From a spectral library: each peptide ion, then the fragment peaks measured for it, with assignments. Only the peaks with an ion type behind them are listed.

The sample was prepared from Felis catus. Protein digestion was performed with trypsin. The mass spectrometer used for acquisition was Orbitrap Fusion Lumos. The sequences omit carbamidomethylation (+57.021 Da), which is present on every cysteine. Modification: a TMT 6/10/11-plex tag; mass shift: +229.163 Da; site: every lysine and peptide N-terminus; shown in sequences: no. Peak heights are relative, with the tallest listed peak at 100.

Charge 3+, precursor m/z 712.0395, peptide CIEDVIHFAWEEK
102.055	2	E immonium
110.071	74	H immonium
120.080	9	F immonium
159.091	5	W immonium
230.170	25	intact tag
245.077	2	ED internal
251.150	3	IH internal
257.139	7	HF-CO internal
285.135	9	HF internal
356.171	3	HFA internal
362.204	2	a1
376.276	27	y1
390.201	7	b1
487.308	2	y2-H2O
503.286	5	b2
505.318	22	y2
548.787	38	b7 2+
588.306	7	y7 2+
616.351	4	y3-H2O
622.320	18	b8 2+
632.328	6	b3
634.360	27	y3
657.838	11	b9 2+
747.354	83	b4
818.426	5	a5
820.440	43	y4
846.422	85	b5
873.468	3	y5-H2O
891.476	57	y5
931.511	11	a6
959.506	100	b6
1038.544	37	y6
1096.570	3	b7
1157.601	2	y7-H2O
1175.600	10	y7
Est. probability: 99%

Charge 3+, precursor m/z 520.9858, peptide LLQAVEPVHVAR
101.071	6	Q immonium
102.055	8	E immonium
110.071	9	H immonium
169.133	8	PV-CO internal
171.112	2	AV internal
175.118	8	y1
197.128	3	PV internal
201.123	2	VE-CO internal
209.139	3	VH-CO internal
229.118	3	VE internal
230.170	4	intact tag
237.134	5	VH internal
241.645	18	y4 2+
246.155	5	y2
291.179	3	y5 2+
334.187	3	PVH internal
339.705	18	y6 2+
343.254	11	b1
345.224	13	y3
395.221	17	y7-H2O 2+
433.255	2	PVHV internal
456.338	25	b2
465.258	3	y4-NH3
482.283	34	y4
504.294	4	PVHVA internal
581.351	13	y5
584.397	56	b3
627.439	8	a4
655.434	88	b4
661.377	7	y6-NH3
678.404	100	y6
726.505	4	a5
754.501	26	b5
789.436	12	y7-H2O
807.446	31	y7
855.547	3	a6
883.543	24	b6
906.513	7	y8
977.558	3	y9
Est. probability: 99%

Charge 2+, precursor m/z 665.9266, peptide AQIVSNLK
230.170	100	intact tag
273.212	12	a1
301.207	31	b1
376.275	50	y1
429.265	45	b2
489.361	10	y2
507.316	33	y7-NH3 2+
514.355	16	a3
542.349	39	b3
603.402	14	y3
641.418	27	b4
657.412	25	prec-NH3 2+
690.433	39	y4
728.448	22	b5
789.501	41	y5
842.490	19	b6
902.578	17	y6
955.577	12	b7
1030.643	18	y7
Est. probability: 99%

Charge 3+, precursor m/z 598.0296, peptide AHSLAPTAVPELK
110.071	19	H immonium
181.097	7	PT-H2O internal
199.108	15	PT internal
227.102	10	PE internal
230.170	49	intact tag
252.134	10	APT-H2O internal
270.145	14	APT internal
319.694	12	b4 2+
355.213	31	b5 2+
358.231	20	y4 2+
376.276	42	y1
409.220	6	HSLA internal
445.258	50	b7-H2O 2+
454.264	13	b7 2+
480.777	15	b8-H2O 2+
489.360	29	y2
507.286	8	b3-H2O
618.401	15	y3
620.367	10	b4-H2O
638.383	25	b4
709.419	56	b5
715.455	100	y4
978.552	8	b8
1077.632	9	b9
Est. probability: 99%

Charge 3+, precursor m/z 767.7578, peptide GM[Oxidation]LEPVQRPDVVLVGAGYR
136.075	2	Y immonium
175.118	6	y1
230.170	8	intact tag
523.261	3	y5
612.354	8	b4-CH4SO
676.353	4	b4
735.416	2	y7
746.424	100	prec-CH4SO 3+
783.927	2	b12 2+
808.471	6	b6-CH4SO
813.457	14	y15 2+
834.480	3	y8
840.465	5	b13 2+
933.549	10	y9
934.527	4	y17 2+
982.543	2	b17 2+
1145.629	12	y11
Est. probability: 99%